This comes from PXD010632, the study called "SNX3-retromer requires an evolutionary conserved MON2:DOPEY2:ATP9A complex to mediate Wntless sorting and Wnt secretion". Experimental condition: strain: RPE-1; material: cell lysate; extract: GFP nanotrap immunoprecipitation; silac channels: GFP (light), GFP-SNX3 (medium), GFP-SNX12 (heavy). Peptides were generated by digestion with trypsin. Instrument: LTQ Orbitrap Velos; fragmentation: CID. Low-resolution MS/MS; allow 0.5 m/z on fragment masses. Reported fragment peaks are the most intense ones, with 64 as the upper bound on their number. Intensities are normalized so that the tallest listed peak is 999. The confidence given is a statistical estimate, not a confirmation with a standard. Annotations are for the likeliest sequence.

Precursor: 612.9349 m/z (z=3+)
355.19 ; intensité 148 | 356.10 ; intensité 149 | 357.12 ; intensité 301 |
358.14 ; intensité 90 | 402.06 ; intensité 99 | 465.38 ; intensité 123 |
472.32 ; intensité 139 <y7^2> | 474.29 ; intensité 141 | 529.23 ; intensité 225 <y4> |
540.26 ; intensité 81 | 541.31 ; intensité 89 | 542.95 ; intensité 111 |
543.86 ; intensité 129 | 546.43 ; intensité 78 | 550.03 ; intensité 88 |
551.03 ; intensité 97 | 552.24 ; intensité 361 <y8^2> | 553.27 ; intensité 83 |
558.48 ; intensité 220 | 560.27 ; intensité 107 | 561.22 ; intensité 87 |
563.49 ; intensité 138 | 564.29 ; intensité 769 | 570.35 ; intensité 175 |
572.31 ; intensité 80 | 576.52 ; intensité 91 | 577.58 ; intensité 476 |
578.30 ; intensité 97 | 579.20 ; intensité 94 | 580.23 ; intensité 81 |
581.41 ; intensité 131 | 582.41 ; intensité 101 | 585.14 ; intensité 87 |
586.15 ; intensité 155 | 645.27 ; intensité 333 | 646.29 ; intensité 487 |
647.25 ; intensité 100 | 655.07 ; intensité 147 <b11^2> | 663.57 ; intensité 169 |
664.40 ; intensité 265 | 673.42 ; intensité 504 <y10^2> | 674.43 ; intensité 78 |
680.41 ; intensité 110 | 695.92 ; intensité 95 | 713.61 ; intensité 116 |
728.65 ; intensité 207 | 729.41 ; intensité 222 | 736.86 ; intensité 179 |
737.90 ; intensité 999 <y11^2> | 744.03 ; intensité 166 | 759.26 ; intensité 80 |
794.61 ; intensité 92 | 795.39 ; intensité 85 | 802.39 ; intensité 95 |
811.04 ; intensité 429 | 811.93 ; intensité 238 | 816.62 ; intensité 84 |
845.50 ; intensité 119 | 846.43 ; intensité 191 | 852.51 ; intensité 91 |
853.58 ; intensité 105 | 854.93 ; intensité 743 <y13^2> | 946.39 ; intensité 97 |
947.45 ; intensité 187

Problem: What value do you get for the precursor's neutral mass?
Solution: Neutral mass = 3 × (m/z − 1.00728) = 1835.783 Da.

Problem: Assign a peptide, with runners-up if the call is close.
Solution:
* GASFEELC(+57.02)HNYTQDR(+10.01) | 99%

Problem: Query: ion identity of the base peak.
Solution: It is y11^2 at m/z 737.90: the last 11 residues (EELCHNYTQDR), charge 2+.